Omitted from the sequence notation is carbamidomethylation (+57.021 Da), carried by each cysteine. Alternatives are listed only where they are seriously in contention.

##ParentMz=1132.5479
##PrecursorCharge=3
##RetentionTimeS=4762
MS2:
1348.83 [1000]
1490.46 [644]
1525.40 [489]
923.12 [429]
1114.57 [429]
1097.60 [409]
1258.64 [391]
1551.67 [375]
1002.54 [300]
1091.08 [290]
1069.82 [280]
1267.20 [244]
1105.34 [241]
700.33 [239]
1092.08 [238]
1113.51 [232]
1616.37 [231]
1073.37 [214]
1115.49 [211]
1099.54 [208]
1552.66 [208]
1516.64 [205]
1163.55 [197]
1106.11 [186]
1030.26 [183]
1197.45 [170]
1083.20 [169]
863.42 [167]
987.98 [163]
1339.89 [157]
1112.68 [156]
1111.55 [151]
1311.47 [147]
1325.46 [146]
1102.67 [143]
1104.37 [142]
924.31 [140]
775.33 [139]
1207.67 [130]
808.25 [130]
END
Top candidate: STLDPSVYGDQSSTITEDQIQQNLEEGLTVK
Confidence: highly likely
Chemical formula: C143H231N37O58
Mass error: -1.3 ppm
Matched intensity: 62%
Cleavages seen: 11 of 30
Neutral mass: 3394.622 Da
Fragment assignments:
  700.33 b7
  775.33 y7
  863.42 b8
  923.12 y16++
  1002.54 y9
  1030.26 y18++
  1069.82 b20++
  1073.37 y19++
  1112.68 y10-H2O
  1113.51 y10-NH3
  1163.55 b11
  1197.45 b22++
  1258.64 y11
  1267.20 y23++
  1311.47 b24++
  1348.83 y24++
  1490.46 y27++
  1525.40 b28++
  1551.67 b15
  1552.66 b15 M+1
  1616.37 b30-H2O++

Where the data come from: Protein digestion was performed with trypsin. Peptide fragmentation: CID. Fragment masses are of low resolution, good to about 0.5 m/z.